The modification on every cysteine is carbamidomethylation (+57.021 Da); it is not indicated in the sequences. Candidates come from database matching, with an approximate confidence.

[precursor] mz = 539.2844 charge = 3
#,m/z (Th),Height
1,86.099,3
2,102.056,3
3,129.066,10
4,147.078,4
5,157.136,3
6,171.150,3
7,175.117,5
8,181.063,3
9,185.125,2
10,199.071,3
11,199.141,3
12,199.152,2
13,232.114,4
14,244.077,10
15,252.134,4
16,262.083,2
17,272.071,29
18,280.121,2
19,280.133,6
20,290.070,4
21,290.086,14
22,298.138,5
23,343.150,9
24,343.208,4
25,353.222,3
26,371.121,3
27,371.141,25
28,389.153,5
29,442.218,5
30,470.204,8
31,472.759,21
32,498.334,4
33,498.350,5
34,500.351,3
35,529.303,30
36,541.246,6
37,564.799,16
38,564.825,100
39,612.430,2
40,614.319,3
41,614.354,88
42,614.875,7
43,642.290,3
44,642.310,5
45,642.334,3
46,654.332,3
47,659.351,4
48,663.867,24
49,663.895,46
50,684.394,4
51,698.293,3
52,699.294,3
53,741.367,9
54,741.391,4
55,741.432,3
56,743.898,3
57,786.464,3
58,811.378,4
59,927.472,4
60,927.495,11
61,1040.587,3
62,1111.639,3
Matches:
1. ECVVALSVVCRPAR	confident
Elemental formula: C67H118N22O20S2 | Calculated mass: 1614.8334 Da | Error: -1.3 ppm | Intensity explained: 69% | Bond coverage: 9 of 13 | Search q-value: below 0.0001 | Source protein: Lysophosphatidylcholine acyltransferase 1 (LPCAT1, Q8NF37) | Location: 403-416 | Species: Homo sapiens | Residues whose order the peaks leave open: S7-V9, C10-R11, P12-A13
Annotation: y10(2+) (564.825), y11(2+) (614.354), y12(2+) (663.895), y9(2+) (529.303), b2-H2O (272.071), b3-H2O (371.141), y8(2+) (472.759), b2 (290.086), b7-H2O (741.367), b4-H2O (470.204), b5-H2O (541.246), b3 (389.153), y1 (175.117), y5-NH3 (642.310), y6-NH3 (741.391), y3 (343.208), y5 (659.351), y8-NH3 (927.472), y9-NH3 (1040.587), a1 (102.056), y13(2+) (743.898), imm(L/I) (86.099), b6-H2O (654.332), a2 (262.083)

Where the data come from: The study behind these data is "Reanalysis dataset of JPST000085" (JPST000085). Source species: Homo sapiens. Recorded for this sample: strain: 585A1 induced pluripotent stem cell line; material: cells. Proteins were subjected to digestion with trypsin. MS instrument: TripleTOF 5600.